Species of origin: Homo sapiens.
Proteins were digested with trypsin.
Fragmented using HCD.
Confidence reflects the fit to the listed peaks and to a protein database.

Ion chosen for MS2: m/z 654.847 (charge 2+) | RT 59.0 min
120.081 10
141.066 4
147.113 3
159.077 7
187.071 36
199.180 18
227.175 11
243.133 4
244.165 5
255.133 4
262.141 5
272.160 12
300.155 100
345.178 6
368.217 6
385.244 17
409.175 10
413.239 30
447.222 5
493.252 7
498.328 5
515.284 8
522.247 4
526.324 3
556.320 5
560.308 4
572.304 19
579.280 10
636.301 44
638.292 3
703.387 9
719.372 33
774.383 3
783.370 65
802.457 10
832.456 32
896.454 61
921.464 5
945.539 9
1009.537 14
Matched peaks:
120.081  F immonium
147.113  y1
159.077  a2
187.071  b2
199.180  internal-LI-CO
227.175  internal-LI
243.133  internal-EL
262.141  y2
272.160  a3
300.155  b3
345.178  y3-CH4SO
385.244  a4
409.175  y3
413.239  b4
498.328  a5
515.284  y5-CH4SO
526.324  b5
572.304  y6-CH4SO
579.280  y5
636.301  y6
719.372  y7-CH4SO
783.370  y7
832.456  y8-CH4SO
896.454  y8
945.539  y9-CH4SO
1009.537  y9
Best hit: GELIIFGGLM(ox)DK (prob. 99%)
Monoisotopic mass: 1307.6795 Da; Neutral mass: 1307.679 Da